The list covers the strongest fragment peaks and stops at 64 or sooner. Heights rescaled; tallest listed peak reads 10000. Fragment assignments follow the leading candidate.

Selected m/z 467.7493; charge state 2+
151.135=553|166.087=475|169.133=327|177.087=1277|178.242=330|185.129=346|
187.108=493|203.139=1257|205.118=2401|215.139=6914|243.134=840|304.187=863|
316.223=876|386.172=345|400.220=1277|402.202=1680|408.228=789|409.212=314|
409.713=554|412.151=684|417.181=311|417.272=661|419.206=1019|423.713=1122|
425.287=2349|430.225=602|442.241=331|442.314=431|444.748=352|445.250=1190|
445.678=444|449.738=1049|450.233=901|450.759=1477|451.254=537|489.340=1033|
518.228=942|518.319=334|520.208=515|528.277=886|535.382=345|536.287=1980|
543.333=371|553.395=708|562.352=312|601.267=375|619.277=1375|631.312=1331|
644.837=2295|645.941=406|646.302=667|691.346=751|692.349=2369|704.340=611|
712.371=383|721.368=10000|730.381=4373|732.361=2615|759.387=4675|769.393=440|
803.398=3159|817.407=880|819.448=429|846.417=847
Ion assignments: 205.12: y2, 304.19: y3, 417.27: y4, 518.32: y5, 417.18: b4, 518.23: b5, 631.31: b6, 730.38: b7, 817.41: b8, 187.11: y2-H2O, 712.37: b7-H2O
Potential peptides:
1. AVMDTLVSV (98%)
Modifications: none; Elemental formula: C40H71N9O14S; Theoretical neutral mass: 933.4841 Da; Protein: Zinc finger ZZ-type and EF-hand domain-containing protein 1 (ZZEF1, O43149); Location: 931-939; Species: Homo sapiens; Neutral mass: 933.484 Da; Order not fixed by the main ion series: A1-D4

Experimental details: Organism(s): Homo sapiens. The sample: material: CD34-enriched hematopoietic progenitor cells from mobilized blood; clinical group: benign (no hematological malignancy); extract: HLA class I peptides (W6/32 immunoaffinity); method: nano-LC-MS/MS, Orbitrap Fusion Lumos, CID, positive. The analysis was done without digesting the sample with a protease. Fragmentation was done with CID.